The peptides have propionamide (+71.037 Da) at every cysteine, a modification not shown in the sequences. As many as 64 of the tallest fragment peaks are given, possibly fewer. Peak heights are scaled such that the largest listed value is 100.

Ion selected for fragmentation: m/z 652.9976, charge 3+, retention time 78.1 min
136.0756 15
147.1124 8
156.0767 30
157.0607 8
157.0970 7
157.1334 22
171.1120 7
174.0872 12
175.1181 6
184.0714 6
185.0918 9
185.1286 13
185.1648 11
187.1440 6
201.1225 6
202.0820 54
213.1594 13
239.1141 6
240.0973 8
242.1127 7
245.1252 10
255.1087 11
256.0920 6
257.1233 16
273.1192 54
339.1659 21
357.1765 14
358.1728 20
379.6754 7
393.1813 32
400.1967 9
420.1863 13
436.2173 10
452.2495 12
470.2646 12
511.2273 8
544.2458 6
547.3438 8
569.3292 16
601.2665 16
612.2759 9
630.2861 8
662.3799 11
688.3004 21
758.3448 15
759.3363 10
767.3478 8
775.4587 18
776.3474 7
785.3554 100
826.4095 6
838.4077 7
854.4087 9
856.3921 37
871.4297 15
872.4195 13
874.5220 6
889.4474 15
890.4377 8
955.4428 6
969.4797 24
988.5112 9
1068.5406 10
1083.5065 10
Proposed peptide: NSAFPTGTIVLAPSGWTTH
Probability correct: 99%
Modifications: none
Elemental formula: C89H133N23O27
Mass error: -1.6 ppm
Backbone bonds with an ion: 14 of 18
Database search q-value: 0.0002
Protein: Prostaglandin reductase 1 (PTGR1, Q3SZJ4)
Protein positions: 76-94
Neutral mass: 1955.971 Da
Residues the ladder does not order: N1-S2, P5-T8
Fragment matches:
* 156.0767 = y1
* 157.0970 = PS-CO internal
* 157.1334 = LA-CO internal
* 174.0872 = a2
* 184.0714 = b2-H2O
* 185.0918 = PS internal
* 185.1286 = LA internal
* 185.1648 = IV-CO internal
* 202.0820 = b2
* 213.1594 = IV internal
* 239.1141 = y2-H2O
* 242.1127 = PSG internal
* 245.1252 = a3
* 255.1087 = b3-H2O
* 256.0920 = b3-NH3
* 257.1233 = y2
* 273.1192 = b3
* 357.1765 = PTGT internal
* 358.1728 = y3
* 393.1813 = y7++
* 420.1863 = b4
* 544.2458 = y4
* 569.3292 = PTGTIV internal
* 601.2665 = y5
* 630.2861 = PSGWTT internal
* 688.3004 = y6
* 758.3448 = b8-H2O
* 759.3363 = b8-NH3
* 767.3478 = y7-H2O
* 776.3474 = b8
* 785.3554 = y7
* 856.3921 = y8
* 871.4297 = b9-H2O
* 872.4195 = b9-NH3
* 889.4474 = b9
* 969.4797 = y9
* 988.5112 = b10
* 1068.5406 = y10

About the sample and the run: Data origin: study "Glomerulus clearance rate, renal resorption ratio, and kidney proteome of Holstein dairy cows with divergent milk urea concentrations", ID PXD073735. The sample analysed here came from Bos taurus. Sample conditions: strain: German Holstein; material: kidney cortex and medulla; medium: total mixed ration, 15% crude protein. Cleavage enzyme: trypsin. Instrument used: Q Exactive HF.